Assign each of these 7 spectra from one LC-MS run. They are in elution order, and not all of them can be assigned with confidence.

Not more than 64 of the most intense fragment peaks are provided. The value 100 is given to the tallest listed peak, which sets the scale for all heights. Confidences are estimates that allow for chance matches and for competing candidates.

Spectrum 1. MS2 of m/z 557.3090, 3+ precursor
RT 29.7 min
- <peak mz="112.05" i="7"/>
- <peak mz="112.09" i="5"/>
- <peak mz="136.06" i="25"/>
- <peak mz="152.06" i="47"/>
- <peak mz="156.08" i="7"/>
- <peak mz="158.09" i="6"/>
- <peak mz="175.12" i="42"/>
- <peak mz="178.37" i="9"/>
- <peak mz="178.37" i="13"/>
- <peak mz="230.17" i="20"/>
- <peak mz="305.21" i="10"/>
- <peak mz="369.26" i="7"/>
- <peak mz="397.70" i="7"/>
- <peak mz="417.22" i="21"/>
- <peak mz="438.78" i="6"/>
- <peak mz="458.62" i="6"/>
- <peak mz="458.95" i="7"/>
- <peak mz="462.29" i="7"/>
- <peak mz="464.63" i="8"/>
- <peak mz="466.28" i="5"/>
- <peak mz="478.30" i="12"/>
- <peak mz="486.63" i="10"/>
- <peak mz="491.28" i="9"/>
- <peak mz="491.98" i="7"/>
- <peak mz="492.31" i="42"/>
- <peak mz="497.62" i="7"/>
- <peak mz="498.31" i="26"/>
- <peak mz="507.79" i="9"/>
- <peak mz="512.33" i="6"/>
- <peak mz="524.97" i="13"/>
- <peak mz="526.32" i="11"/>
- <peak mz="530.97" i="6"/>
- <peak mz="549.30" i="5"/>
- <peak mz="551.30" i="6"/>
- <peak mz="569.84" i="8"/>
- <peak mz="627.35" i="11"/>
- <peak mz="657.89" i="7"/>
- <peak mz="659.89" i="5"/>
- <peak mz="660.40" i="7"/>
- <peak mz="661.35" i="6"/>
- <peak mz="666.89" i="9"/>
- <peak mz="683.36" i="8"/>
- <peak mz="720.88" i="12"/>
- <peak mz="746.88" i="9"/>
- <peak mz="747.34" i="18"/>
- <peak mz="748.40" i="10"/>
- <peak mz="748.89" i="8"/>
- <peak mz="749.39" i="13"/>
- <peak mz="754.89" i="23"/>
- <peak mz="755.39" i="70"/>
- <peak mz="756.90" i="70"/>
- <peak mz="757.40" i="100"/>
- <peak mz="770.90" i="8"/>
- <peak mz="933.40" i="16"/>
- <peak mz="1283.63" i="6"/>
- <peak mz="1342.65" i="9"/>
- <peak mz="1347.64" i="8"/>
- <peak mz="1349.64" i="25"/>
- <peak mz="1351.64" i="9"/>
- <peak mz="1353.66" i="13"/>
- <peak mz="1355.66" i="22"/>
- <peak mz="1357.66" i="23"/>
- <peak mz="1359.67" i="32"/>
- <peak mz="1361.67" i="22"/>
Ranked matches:
* [+304.2071]-K[+304.2071]GEGASN[+0.9840]QNR	95%
Molecular formula: C56[13C]14H118N18[15N]4O24; Precursor mass error: +0.7 ppm; Stretches of unproven order: G2-E3, G4-A5, Q8-N9
Matched peaks:
112.09 → immonium R-17
158.09 → y1-17
175.12 → y1
305.21 → intact tag
369.26 → b1(2+)
417.22 → y3
462.29 → b3(2+)
526.32 → b5(2+)
551.30 → prec-18(3+)
569.84 → b6(2+)
627.35 → b7(2+)
747.34 → y7
748.40 → b9(2+)
933.40 → y9

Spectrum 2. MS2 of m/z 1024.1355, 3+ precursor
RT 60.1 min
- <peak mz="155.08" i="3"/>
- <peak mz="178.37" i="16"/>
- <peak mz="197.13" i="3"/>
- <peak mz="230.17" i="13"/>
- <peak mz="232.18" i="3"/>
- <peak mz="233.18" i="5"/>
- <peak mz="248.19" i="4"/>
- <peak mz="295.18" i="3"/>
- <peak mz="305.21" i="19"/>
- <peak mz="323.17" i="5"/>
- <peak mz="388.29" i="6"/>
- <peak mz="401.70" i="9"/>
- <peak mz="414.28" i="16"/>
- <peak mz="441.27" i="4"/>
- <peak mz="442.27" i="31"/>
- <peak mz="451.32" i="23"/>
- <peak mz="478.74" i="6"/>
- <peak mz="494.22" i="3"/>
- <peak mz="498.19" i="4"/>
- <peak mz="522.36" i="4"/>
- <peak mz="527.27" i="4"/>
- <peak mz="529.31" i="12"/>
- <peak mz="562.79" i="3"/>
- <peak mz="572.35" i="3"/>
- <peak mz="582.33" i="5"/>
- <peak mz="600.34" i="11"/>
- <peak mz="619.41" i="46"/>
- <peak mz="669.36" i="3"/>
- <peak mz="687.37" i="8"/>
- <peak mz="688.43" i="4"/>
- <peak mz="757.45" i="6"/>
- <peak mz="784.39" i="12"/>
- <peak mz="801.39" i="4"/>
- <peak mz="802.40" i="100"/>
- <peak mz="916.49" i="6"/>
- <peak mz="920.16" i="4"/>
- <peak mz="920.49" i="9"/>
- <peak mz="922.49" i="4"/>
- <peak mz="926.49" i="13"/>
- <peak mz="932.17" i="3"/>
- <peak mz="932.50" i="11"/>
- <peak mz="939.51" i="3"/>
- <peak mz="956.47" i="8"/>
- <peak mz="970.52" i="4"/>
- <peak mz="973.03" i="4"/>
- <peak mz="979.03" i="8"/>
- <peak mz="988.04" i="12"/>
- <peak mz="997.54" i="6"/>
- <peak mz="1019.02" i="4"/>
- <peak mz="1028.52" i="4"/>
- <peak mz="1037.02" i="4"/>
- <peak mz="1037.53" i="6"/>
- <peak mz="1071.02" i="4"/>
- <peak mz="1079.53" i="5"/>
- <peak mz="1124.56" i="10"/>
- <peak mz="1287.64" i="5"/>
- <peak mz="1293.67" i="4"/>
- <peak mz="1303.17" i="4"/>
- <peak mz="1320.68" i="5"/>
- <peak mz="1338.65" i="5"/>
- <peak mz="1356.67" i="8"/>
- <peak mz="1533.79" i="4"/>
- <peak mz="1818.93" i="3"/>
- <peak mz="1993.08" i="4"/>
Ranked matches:
* [+304.2071]-HSASDPGPAPVVNSS[+79.9663]S[+79.9663]RSSS[+79.9663]PAK[+304.2071]	10%
* [+304.2071]-HSASDPGPAPVVNSS[+79.9663]SRSS[+79.9663]S[+79.9663]PAK[+304.2071]	10%
* [+304.2071]-HSASDPGPAPVVNSS[+79.9663]SRS[+79.9663]SS[+79.9663]PAK[+304.2071]	10%
* [+304.2071]-HSASDPGPAPVVNSSSRS[+79.9663]S[+79.9663]S[+79.9663]PAK[+304.2071]	10%
* other	60%
Matched peaks, taking the likeliest candidate:
155.08 → int PG
197.13 → int PV
305.21 → intact tag
323.17 → int PGPA
401.70 → b5(2+)
414.28 → a1
442.27 → b1
451.32 → y1
478.74 → b7(2+)
522.36 → y2
527.27 → b8(2+)
529.31 → b2
562.79 → b9(2+)
572.35 → a3
582.33 → b3-18
600.34 → b3
619.41 → y3
669.36 → b4-18
687.37 → b4
688.43 → y4-98
784.39 → b5-18
802.40 → b5
956.47 → b7
1124.56 → b9
1320.68 → b11
1533.79 → b13

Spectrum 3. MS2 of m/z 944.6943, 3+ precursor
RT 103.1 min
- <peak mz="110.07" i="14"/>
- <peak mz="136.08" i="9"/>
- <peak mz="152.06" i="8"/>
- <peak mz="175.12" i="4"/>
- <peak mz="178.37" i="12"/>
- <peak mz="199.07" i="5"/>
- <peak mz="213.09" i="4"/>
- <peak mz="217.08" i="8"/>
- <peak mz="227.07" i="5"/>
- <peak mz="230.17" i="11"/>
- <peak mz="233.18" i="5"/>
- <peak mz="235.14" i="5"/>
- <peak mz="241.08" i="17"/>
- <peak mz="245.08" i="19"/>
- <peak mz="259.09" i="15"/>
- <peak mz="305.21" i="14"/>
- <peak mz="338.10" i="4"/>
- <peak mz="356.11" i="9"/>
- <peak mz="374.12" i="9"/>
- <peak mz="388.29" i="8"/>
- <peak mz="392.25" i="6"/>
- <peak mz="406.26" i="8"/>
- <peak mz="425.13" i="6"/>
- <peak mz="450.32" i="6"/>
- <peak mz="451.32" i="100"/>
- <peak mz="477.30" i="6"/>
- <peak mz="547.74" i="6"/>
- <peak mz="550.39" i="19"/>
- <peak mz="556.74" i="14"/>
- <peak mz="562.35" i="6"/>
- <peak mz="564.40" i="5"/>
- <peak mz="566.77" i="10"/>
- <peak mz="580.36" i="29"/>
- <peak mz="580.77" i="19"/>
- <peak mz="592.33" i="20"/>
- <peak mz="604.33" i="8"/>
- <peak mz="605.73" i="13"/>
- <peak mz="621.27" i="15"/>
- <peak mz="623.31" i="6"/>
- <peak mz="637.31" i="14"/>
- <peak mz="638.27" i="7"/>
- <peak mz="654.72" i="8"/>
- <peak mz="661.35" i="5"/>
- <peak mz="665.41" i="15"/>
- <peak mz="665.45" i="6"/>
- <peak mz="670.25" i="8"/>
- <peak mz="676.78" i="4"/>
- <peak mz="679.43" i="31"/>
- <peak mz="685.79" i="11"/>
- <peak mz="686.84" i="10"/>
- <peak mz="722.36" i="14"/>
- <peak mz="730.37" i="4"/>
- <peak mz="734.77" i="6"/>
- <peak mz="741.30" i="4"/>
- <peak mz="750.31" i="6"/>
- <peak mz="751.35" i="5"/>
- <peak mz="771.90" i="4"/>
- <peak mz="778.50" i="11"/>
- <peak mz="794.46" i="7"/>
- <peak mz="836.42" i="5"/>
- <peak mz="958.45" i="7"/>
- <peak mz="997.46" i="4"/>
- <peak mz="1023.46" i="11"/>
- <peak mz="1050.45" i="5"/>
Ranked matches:
* [+304.2071]-TADS[+79.9663]S[+79.9663]S[+79.9663]S[+79.9663]EDEEEYVVEK[+304.2071]	55%
* [+304.2071]-TADS[+79.9663]S[+79.9663]S[+79.9663]SEDEEEY[+79.9663]VVEK[+304.2071]	15%
* [+304.2071]-TADS[+79.9663]S[+79.9663]SS[+79.9663]EDEEEY[+79.9663]VVEK[+304.2071]	10%
* [+304.2071]-TADS[+79.9663]SS[+79.9663]S[+79.9663]EDEEEY[+79.9663]VVEK[+304.2071]	10%
Matched peaks, taking the likeliest candidate:
136.08 → immonium Y
305.21 → intact tag
356.11 → int EDE-18
374.12 → int EDE
406.26 → b1
451.32 → y1
477.30 → b2
562.35 → y2-18
580.36 → y2
592.33 → b3
661.35 → b4-98
679.43 → y3
722.36 → y9(2+)
778.50 → y4

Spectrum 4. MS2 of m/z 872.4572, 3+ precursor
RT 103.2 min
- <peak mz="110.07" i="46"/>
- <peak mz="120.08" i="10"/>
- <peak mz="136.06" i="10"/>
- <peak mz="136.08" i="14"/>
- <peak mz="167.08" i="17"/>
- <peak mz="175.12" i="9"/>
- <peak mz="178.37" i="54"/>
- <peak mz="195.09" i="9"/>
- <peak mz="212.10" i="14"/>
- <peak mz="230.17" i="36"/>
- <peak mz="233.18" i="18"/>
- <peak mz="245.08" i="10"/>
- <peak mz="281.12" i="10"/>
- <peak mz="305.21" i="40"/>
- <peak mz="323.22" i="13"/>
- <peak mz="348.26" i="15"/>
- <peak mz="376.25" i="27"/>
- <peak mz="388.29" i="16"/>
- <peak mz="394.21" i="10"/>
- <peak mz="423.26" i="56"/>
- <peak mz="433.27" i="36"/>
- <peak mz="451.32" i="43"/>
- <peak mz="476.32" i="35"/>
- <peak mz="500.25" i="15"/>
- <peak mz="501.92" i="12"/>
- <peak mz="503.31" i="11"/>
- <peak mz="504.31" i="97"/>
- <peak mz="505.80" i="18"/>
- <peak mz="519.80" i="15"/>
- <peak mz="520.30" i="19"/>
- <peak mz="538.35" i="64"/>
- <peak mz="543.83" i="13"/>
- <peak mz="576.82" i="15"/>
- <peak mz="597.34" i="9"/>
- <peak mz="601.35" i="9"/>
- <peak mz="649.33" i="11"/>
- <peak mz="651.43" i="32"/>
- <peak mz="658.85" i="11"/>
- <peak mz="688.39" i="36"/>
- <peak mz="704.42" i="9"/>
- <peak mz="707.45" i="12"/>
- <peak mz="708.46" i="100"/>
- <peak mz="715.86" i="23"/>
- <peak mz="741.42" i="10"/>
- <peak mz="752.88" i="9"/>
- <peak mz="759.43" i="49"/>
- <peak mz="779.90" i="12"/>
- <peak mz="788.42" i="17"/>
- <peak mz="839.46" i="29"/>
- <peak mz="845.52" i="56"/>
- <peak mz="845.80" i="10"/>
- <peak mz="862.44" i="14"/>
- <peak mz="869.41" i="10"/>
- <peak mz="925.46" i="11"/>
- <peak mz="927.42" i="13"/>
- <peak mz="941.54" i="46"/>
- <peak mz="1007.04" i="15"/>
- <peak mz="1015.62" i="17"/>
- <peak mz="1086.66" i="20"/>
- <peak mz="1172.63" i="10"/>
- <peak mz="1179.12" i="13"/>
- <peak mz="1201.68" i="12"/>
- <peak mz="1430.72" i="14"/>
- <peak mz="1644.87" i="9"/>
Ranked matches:
* [+304.2071]-AGAPSALS[+79.9663]PNYDAGLHGLSK[+304.2071] selected as M+1	99%
Molecular formula: C100[13C]14H183N26[15N]4O37P; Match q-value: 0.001; Stretches of unproven order: P4-S5, L7-S8, P9-Y11, G14-L15
Matched peaks:
110.07 → immonium H
136.08 → immonium Y
195.09 → int HG
212.10 → int PN
305.21 → intact tag
348.26 → a1
376.25 → b1
423.26 → y5(2+)
433.27 → b2
451.32 → y1
476.32 → a3
504.31 → b3
538.35 → y2
543.83 → y8(2+)
601.35 → y9(2+)
651.43 → y3
688.39 → b5
708.46 → y4
741.42 → b6-18
759.43 → b6
788.42 → y12(2+)
839.46 → prec-98(3+)
845.52 → y5
941.54 → b8-98
1007.04 → y17-98(2+)
1015.62 → y7
1086.66 → y8
1201.68 → y9
1430.72 → b12-98
1644.87 → y13-98

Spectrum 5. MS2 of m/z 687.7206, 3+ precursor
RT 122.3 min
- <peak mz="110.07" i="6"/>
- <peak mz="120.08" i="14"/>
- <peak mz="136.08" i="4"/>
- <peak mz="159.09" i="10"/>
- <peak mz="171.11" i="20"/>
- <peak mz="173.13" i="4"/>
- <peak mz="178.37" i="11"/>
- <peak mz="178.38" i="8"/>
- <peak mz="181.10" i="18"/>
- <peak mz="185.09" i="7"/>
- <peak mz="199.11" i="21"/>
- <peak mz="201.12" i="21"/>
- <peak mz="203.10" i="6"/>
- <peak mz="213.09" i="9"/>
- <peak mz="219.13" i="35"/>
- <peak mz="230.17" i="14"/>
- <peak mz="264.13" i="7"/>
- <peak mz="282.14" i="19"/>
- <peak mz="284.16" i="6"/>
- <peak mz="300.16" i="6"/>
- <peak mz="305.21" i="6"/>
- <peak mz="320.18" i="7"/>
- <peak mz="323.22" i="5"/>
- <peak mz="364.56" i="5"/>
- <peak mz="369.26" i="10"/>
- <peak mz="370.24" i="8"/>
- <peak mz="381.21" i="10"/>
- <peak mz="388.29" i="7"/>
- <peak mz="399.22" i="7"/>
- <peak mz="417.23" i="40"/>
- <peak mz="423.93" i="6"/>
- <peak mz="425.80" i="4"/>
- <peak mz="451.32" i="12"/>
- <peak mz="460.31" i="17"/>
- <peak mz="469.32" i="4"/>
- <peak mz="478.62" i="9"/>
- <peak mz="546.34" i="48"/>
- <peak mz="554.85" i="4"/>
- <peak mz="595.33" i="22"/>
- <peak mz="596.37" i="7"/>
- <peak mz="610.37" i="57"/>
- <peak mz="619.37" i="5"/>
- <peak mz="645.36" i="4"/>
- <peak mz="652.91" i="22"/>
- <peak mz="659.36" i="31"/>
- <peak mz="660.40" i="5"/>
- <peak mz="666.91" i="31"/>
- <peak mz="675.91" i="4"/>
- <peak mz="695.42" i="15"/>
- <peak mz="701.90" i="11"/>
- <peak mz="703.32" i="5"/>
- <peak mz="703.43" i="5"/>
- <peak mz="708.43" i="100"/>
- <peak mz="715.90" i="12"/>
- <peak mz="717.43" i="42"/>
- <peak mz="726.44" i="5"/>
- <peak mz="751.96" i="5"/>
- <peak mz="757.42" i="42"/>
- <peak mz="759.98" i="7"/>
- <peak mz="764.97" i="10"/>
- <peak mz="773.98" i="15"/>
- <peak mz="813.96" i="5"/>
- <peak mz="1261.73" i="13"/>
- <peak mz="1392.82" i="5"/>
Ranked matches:
* [+304.2071]-K[+304.2071]LS[+79.9663]GDQITLPTTV	99%
Molecular formula: C76[13C]14H156N17[15N]4O30P; Precursor mass error: -0.8 ppm; Stretches of unproven order: S3-D5, T8-L9, T12-V13
Matched peaks:
171.11 → int PT-28
181.10 → int PT-18
185.09 → int TT-18
199.11 → int PT
201.12 → y2-18
203.10 → int TT
219.13 → y2
282.14 → int PTT-18
300.16 → int PTT
305.21 → intact tag
320.18 → y3
369.26 → b1(2+)
399.22 → y4-18
417.23 → y4
425.80 → b2(2+)
460.31 → b3-98(2+)
546.34 → b5-98(2+)
595.33 → b5(2+)
610.37 → b6-98(2+)
659.36 → b6(2+)
666.91 → b7-98(2+)
715.90 → b7(2+)
717.43 → b8-98(2+)
726.44 → y7-18
757.42 → b8-18(2+)
773.98 → b9-98(2+)
813.96 → b9-18(2+)

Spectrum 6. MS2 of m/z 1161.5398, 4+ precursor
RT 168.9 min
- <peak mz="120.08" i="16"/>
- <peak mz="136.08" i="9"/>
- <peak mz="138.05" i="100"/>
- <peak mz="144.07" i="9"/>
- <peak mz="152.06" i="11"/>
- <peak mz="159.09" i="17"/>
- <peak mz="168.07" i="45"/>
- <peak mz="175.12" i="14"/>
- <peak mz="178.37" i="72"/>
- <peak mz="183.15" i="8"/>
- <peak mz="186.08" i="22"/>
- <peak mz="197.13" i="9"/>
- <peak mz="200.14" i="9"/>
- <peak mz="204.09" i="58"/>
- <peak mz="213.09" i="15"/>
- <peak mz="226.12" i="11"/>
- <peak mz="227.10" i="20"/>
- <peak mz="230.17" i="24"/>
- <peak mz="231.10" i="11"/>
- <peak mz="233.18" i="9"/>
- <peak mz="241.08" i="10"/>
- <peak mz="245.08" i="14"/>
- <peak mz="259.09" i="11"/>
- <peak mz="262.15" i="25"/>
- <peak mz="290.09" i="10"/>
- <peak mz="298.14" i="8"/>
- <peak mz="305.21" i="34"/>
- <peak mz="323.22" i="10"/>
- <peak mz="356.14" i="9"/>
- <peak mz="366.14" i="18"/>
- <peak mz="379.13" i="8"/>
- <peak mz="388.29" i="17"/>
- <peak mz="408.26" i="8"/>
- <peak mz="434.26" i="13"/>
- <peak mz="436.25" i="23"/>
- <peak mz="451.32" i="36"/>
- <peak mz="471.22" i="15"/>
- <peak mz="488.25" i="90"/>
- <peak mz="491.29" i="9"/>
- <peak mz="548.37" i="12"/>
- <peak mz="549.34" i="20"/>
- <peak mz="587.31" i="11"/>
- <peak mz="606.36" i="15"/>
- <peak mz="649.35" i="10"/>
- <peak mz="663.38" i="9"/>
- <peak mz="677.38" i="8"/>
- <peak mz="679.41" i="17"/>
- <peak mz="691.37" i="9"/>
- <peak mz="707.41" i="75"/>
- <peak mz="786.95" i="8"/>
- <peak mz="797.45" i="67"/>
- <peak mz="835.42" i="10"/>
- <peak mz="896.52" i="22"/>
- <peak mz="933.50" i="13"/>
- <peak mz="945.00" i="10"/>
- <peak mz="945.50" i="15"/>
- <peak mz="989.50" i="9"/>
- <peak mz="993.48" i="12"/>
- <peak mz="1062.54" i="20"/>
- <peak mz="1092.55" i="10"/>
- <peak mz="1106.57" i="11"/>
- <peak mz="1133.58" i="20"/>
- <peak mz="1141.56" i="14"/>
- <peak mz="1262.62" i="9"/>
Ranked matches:
* [+304.2071]-MLGTPEEAES[+79.9663]S[+79.9663]EDEDGSWLLLSNDK[+304.2071]EDVPLVPESR selected as M+1	25%
* [+304.2071]-MLGTPEEAESS[+79.9663]EDEDGS[+79.9663]WLLLSNDK[+304.2071]EDVPLVPESR selected as M+1	25%
* [+304.2071]-MLGTPEEAES[+79.9663]SEDEDGS[+79.9663]WLLLSNDK[+304.2071]EDVPLVPESR selected as M+1	25%
* other	25%
Matched peaks, taking the likeliest candidate:
159.09 → immonium W
175.12 → y1
262.15 → y2
305.21 → intact tag
356.14 → int PEE
408.26 → a1
436.25 → b1
471.22 → y4-17
488.25 → y4
549.34 → b2
587.31 → y5
606.36 → b3
677.38 → int DK[+304.2071]E
679.41 → a4
707.41 → b4
786.95 → y11(2+)
797.45 → y7
896.52 → y8
933.50 → b6
945.00 → y14(2+)
945.50 → y14(2+) isotope
1062.54 → b7
1133.58 → b8
1262.62 → b9

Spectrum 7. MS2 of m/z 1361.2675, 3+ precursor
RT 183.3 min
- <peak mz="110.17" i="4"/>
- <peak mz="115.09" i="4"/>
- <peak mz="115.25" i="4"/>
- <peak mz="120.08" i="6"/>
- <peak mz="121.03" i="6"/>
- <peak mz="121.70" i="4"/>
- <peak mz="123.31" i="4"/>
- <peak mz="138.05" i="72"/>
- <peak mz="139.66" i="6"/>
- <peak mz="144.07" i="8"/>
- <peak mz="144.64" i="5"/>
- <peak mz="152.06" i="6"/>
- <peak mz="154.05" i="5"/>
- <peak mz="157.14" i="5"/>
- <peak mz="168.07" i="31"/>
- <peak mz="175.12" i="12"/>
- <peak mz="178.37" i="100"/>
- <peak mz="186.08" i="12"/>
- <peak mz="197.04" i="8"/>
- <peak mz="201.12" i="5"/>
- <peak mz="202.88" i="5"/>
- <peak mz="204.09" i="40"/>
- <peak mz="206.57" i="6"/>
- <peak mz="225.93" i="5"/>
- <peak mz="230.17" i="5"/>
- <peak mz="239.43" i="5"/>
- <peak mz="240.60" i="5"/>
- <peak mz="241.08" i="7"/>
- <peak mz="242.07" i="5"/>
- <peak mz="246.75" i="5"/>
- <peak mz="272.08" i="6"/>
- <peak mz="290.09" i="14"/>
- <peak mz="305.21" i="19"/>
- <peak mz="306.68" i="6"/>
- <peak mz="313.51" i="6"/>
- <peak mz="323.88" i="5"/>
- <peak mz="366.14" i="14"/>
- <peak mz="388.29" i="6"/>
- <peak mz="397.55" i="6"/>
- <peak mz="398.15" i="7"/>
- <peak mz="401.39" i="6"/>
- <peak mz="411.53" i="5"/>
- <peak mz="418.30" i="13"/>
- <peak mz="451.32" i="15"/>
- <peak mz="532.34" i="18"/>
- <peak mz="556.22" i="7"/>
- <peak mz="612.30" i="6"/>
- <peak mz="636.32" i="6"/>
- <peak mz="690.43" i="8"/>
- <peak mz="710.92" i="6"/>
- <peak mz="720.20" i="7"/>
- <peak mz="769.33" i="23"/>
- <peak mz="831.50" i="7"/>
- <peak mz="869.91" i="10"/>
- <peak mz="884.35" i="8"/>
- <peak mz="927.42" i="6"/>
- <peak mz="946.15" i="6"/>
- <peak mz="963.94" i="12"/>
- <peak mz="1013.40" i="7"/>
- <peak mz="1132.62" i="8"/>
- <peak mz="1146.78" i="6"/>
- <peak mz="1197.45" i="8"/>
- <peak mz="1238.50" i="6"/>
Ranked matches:
* [+304.2071]-LNWLSVDFNNWK[+304.2071]DWEDDS[+79.9663]DEDMSNFDR selected as M+1	80%
* [+304.2071]-LNWLS[+79.9663]VDFNNWK[+304.2071]DWEDDSDEDMSNFDR selected as M+1	5%
* other	15%
Matched peaks, taking the likeliest candidate:
120.08 → immonium F
175.12 → y1
305.21 → intact tag
418.30 → b1
532.34 → b2
690.43 → a3
769.33 → y6
831.50 → b4
884.35 → y7
1013.40 → y8
1132.62 → b7
1197.45 → y10-98

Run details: Sample source (organism): Mus musculus. Mouse pancreas tissue from a KRAS G12D PanIN model was analysed to study the role of BCKDK and BCKDH complex loss in pancreatic neoplasia. Phosphopeptides were enriched and quantified with TMT 16-plex labelling. Conditions of this sample: material: pancreas tissue; extract: phosphopeptide enrichment (Fe-NTA). Enzymatic digestion was performed using trypsin. MS/MS on Orbitrap Fusion Lumos, fragmentation by HCD.